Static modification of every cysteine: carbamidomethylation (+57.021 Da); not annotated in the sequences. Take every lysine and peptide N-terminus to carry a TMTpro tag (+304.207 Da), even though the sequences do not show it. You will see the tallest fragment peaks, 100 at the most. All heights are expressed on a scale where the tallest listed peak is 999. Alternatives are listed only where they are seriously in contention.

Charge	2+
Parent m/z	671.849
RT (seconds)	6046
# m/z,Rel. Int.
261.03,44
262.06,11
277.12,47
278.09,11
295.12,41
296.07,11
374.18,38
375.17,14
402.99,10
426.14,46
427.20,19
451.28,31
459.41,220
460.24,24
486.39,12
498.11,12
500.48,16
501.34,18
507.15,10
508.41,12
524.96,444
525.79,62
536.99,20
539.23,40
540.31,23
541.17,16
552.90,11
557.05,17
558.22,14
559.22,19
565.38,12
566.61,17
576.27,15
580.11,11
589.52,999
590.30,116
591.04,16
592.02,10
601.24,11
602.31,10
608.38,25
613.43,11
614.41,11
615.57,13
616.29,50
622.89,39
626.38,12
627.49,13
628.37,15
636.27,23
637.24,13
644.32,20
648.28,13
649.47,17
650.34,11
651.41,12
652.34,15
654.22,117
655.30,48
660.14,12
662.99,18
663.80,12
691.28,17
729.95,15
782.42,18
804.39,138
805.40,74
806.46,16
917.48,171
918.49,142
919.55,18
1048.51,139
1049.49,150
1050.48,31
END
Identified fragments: y2 +EF 295.12 | y3 +M 426.14 | y4 +L 539.23 | b5 804.39 | b6 +L 917.48 | b7 +M 1048.51 | y2-H2O 277.12 | b5 13C 805.40
Candidate sequences:
1) GDVDILMEF, probability 0.99
Mods: only the fixed ones
Formula: C54[13C]7H96N10[15N]2O19S
Calculated mass: 1341.6811 Da
Backbone bonds with an ion: 3 of 8
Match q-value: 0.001
Organism: Homo sapiens
Residues whose order the peaks leave open: G1-I5, E8-F9

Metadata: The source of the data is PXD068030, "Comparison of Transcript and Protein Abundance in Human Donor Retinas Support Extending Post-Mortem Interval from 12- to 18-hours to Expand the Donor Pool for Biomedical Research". Sample source (organism): Homo sapiens. The sample: material: retina (macular punch inferior to fovea); mixed in multiplex: post-mortem interval 12 h and 18 h, 7 donors; fraction: high pH fraction 21% acetonitrile. The proteins had been digested by trypsin. These are CID spectra acquired on Orbitrap Eclipse. The fragment scans are low resolution (about ±0.5 m/z).